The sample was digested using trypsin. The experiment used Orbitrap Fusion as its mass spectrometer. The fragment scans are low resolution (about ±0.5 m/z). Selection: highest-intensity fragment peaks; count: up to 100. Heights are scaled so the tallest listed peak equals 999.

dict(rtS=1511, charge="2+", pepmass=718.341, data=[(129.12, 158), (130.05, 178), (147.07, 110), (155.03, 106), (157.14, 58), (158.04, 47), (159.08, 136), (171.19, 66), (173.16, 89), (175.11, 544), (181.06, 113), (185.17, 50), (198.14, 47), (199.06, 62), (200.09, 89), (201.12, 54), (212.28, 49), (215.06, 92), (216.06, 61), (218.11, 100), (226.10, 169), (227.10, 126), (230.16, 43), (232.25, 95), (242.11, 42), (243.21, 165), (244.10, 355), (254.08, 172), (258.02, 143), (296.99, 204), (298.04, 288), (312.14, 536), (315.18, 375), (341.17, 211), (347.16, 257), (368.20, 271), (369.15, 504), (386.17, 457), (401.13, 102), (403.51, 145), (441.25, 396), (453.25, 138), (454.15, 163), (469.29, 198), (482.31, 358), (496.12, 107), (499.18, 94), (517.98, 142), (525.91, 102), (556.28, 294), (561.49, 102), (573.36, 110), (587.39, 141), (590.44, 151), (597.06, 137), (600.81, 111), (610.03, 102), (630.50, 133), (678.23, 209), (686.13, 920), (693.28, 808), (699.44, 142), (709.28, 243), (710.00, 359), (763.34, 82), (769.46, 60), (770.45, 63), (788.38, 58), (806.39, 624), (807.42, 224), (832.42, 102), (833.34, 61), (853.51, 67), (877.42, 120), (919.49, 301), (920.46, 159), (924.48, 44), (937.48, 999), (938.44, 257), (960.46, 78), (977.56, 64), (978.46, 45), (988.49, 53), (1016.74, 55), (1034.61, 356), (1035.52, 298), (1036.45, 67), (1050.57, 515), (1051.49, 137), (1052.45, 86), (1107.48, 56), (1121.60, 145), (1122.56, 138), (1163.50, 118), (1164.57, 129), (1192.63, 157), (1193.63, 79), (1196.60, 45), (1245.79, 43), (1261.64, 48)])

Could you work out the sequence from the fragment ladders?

The 2+ precursor at m/z 718.341 corresponds to a neutral mass of 1434.667 Da.

The y ladder begins at 19.018 (water plus a proton) and is read from the C-terminus:
y1 175.11: +156.09 = R
y2 312.14: +137.03 = H
y3 441.25: +129.11 = E
y4 556.28: +115.03 = D
y5 693.28: +137.00 = H
y6 806.39: +113.11 = L/I
y7 937.48: +131.09 = M
y8 1050.57: +113.09 = L/I
y9 1121.60: +71.03 = A
y10 1192.63: +71.03 = A
End of the y ladder to MH+: 243.04 = a gap that could be D + K/Q, or E + N, or G + W, or R + S

The b series is read from the N-terminus and starts from a proton (1.007):
b2 244.10: +243.09 = a gap that could be D + K/Q, or E + N, or G + W, or R + S
b3 315.18: +71.08 = A
b4 386.17: +70.99 = A
b5 499.18: +113.01 = L/I
b(n) 1261.64: +762.46 = an unread stretch
Whole peptide (MH+, less water) minus the last b ion: 156.02 = R

What the steps support is [243.09 Da]AALMLHDEHR; they leave the rest open. Read L as L or I.

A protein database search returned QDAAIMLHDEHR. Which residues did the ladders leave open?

243.09: QD, 243.086 by calculation
The whole peptide comes to 1434.667 Da, against 1434.667 measured.

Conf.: 0.99
Ions assigned: y1 = 175.11, y2 = 312.14, y3 = 441.25, y4 = 556.28, y5 = 693.28, y6 = 806.39, y7 = 937.48, y7^2 = 469.29, y8 = 1050.57, y8^2 = 525.91, y9 = 1121.60, y9^2 = 561.49, y10 = 1192.63, y10^2 = 597.06, b2 = 244.10, b3 = 315.18, b4 = 386.17, b5 = 499.18, b11 = 1261.64, y1-18 = 157.14, y6-18 = 788.38, b2-18 = 226.10, b3-17 = 298.04, b4-18 = 368.20, b4-17 = 369.15, b5-17 = 482.31, b9-18 = 977.56, b10-17 = 1107.48, precursor-18^2 = 709.28, y6+i = 807.42, y7+i = 938.44, y8+i = 1051.49, y10+i = 1193.63